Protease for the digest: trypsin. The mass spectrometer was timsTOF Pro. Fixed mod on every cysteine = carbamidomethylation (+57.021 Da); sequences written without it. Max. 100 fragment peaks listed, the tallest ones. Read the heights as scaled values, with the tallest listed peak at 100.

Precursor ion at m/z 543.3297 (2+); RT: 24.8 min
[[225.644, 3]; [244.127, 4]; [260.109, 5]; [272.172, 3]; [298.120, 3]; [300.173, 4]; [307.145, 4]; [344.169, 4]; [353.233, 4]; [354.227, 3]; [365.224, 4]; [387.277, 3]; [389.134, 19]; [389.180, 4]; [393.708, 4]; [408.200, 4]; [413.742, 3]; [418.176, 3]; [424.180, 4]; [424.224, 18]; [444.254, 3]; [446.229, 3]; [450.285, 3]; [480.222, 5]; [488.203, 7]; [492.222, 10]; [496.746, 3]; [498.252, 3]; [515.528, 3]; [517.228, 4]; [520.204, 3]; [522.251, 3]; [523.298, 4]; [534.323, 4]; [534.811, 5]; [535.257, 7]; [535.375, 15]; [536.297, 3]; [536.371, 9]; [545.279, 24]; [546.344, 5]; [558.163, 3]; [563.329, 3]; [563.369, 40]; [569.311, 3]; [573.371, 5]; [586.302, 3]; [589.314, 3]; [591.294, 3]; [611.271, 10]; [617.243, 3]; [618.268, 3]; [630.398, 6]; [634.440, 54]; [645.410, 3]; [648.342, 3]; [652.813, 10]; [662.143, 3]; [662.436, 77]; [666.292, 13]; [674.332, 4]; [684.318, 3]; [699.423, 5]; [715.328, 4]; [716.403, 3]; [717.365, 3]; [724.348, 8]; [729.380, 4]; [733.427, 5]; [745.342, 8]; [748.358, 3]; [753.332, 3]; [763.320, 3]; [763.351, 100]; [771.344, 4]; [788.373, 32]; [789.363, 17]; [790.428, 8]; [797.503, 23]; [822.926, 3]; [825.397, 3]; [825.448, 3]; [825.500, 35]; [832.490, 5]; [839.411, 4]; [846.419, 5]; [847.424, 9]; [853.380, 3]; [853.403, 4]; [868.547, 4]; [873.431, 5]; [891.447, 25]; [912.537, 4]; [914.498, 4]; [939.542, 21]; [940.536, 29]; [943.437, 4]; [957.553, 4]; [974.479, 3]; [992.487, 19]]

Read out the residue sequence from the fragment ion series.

In neutral form, the 2+ precursor at m/z 543.3297 has a mass of 1084.645 Da.

y ladder as read from the C-terminus, with water plus a proton (19.018) as the base:
y(n) 424.224: +405.206 = unidentified residues
y(n) 523.298: +99.074 = V
y(n) 733.427: +210.129 = possibly L/I + P
y(n) 832.490: +99.063 = V
The gap from the last y ion to the whole peptide (MH+) is 253.16, which corresponds to possibly P + R

The b-ion series, read from the N-terminus, with a start of 1.007 (one proton):
b(n) 353.233: +352.226 = unidentified residues
b(n) 450.285: +97.052 = P
b(n) 563.369: +113.084 = L/I
b(n) 662.436: +99.067 = V
b(n) 825.500: +163.064 = Y
b(n) 939.542: +114.042 = N
Taking water and the last b ion from MH+ leaves 128.10 = K

Sequence with mass gaps: [253.16 Da]VPLVYNK. Read L as L or I.

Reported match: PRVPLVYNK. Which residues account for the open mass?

253.16: PR, 253.154 by calculation
Its calculated mass is 1084.639 Da, and the precursor gives 1084.645.

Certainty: high
Ion assignments: 424.22 -> y3+, 523.30 -> y4+, 733.43 -> y6+, 832.49 -> y7+, 353.23 -> b3+, 450.29 -> b4+, 225.64 -> b4++, 563.37 -> b5+, 662.44 -> b6+, 825.50 -> b7+, 939.54 -> b8+, 244.13 -> y2-NH3+, 716.40 -> y6-NH3+, 546.34 -> b5-NH3+, 645.41 -> b6-NH3+, 535.38 -> a5+, 634.44 -> a6+, 797.50 -> a7+, 534.32 -> precursor-H2O++, 534.81 -> precursor-NH3++